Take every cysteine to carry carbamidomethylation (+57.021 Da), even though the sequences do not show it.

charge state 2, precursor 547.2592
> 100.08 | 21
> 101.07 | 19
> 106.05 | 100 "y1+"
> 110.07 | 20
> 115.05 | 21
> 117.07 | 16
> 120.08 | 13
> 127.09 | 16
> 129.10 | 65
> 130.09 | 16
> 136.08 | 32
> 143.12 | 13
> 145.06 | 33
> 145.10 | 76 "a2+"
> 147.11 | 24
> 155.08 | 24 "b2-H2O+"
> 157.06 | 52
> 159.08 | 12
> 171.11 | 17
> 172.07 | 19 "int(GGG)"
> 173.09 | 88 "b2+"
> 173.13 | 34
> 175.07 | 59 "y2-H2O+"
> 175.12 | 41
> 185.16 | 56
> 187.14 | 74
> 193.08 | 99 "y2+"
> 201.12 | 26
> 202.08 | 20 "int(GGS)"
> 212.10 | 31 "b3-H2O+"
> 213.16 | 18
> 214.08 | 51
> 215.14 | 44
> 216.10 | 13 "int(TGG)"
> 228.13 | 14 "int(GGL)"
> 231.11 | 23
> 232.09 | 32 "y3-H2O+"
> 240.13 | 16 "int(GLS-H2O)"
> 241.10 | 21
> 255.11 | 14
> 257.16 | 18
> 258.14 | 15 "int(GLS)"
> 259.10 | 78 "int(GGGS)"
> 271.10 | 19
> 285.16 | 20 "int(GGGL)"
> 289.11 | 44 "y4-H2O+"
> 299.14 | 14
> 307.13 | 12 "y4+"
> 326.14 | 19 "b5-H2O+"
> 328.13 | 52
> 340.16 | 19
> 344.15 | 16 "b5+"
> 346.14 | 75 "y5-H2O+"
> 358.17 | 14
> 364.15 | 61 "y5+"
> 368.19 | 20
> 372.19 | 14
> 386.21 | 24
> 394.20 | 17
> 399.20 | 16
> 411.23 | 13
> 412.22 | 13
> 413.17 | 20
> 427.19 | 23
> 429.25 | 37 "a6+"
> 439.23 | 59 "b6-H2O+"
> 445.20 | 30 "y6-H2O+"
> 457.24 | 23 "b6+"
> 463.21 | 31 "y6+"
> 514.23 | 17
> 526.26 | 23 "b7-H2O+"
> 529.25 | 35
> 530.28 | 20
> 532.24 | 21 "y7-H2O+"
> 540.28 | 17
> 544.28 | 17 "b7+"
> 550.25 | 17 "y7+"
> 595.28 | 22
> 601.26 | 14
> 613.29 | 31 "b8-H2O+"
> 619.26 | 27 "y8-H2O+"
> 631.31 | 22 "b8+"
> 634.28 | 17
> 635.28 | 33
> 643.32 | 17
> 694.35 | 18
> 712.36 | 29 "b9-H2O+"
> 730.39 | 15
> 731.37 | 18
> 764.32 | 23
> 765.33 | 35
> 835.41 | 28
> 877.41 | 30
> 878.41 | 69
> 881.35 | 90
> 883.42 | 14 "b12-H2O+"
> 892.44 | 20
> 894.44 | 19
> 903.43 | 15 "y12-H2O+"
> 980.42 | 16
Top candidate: ATGGGLSSVGGGSS [99%]
Elemental formula: C42H72N14O20 | Calculated monoisotopic mass: 1092.5047 Da | Error: -0.8 ppm | Bonds covered: 9 of 13 | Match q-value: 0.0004 | Protein: Keratin, type II cytoskeletal 6B (KRT6B, P04259) | Protein's organism: Homo sapiens

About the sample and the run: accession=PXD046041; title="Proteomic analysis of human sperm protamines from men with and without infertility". Sample species: Homo sapiens. Conditions of this sample: material: sperm; extract: acid-extracted protamines, gel bands of protamine 1 and 2. Protease for the digest: trypsin. The measurements were made on Orbitrap Fusion Lumos.